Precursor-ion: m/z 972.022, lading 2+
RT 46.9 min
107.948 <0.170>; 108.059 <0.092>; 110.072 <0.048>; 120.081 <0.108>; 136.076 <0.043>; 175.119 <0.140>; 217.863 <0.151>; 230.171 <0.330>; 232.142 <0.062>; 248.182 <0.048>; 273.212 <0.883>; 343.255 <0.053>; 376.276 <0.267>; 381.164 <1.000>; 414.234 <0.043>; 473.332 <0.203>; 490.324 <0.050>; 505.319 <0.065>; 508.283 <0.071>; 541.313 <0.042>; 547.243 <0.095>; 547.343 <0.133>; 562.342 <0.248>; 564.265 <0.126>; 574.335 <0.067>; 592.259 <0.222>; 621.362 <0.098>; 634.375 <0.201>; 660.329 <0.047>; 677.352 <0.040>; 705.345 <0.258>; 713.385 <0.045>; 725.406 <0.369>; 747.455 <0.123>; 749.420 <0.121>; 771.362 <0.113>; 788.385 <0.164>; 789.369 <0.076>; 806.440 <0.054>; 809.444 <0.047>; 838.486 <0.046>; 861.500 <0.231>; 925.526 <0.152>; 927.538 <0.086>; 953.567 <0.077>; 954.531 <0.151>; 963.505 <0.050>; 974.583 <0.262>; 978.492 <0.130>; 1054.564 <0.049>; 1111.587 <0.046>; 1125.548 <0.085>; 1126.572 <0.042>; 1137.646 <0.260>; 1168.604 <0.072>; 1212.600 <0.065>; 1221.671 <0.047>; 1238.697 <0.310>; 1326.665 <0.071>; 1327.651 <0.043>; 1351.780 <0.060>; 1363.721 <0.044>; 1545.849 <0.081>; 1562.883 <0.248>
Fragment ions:
* 376.276 = y_1 +K[TMT6plex]
* 490.324 = y_2 +N
* 547.343 = y_3 +G
* 634.375 = y_4 +S
* 747.455 = y_5 +L
* 861.500 = y_6 +N
* 974.583 = y_7 +L
* 1137.646 = y_8 +Y
* 1238.697 = y_9 +T
* 1351.780 = y_10 +L
* 1562.883 = y_12 +PN
* 381.164 = b_1 +[TMT6plex]-C[Trioxidation]
* 592.259 = b_3 +PN
* 705.345 = b_4 +L
* 1221.671 = y_9-NH3
* 1545.849 = y_12-NH3
* 788.385 = b_5-H2O
* 789.369 = b_5-NH3
* 564.265 = a_3
* 677.352 = a_4
* 963.505 = precursor-NH3^2
* 136.076 = imm Y
* 230.171 = intact tag
Peptide call: [TMT6plex]-C[Trioxidation]PNLTYLNLSGNK[TMT6plex]
Chance of being right: 90%
Alternative assignments: none close
Formula: C78[13C]8H141N19[15N]2O27S
Calculated monoisotopic mass: 1942.0236 Da
Matched intensity: 50%
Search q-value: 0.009
Taxon: Rattus norvegicus
Order not shown by the fragments: P2-N3

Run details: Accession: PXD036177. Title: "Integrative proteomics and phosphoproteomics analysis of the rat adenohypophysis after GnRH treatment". Material from Rattus norvegicus was analysed. Recorded for this sample: material: adenohypophysis; multiplexed conditions: negative control and GnRH (gonadorelin) treated. The proteins underwent trypsin digestion. Peptides were fragmented with HCD and the spectra were recorded on Q Exactive HF.